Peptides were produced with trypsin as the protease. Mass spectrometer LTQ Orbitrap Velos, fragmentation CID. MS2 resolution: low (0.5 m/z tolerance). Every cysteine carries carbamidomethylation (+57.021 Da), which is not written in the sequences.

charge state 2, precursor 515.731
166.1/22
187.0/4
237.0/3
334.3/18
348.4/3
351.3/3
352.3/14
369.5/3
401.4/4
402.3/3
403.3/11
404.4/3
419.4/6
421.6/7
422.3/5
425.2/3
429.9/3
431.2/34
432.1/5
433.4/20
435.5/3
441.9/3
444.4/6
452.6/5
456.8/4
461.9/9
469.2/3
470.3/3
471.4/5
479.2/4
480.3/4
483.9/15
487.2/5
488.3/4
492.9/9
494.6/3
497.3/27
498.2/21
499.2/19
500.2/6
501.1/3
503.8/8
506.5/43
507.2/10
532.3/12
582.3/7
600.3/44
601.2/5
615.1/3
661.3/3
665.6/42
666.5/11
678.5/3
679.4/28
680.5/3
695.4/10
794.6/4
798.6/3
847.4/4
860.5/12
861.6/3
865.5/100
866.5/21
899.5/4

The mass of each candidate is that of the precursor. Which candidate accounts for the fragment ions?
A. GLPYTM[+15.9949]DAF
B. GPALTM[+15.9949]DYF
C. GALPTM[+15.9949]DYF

Selected: A, GLPYTM[+15.9949]DAF.

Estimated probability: 99%
Explained peaks: 865.5 is b8, 600.3 is y5, 506.5 is precursor-H2O^2, 431.2 is b4, 679.4 is b6, 166.1 is y1, 866.5 is b8 isotope, 499.2 is y4, 334.3 is y3-H2O, 352.3 is y3, 532.3 is b5, 860.5 is y7, 403.3 is a4, 582.3 is y5-H2O, 500.2 is y4 isotope, 601.2 is y5 isotope, 432.1 is b4 isotope, 847.4 is b8-H2O, 661.3 is b6-H2O, 861.6 is y7 isotope, 680.5 is b6 isotope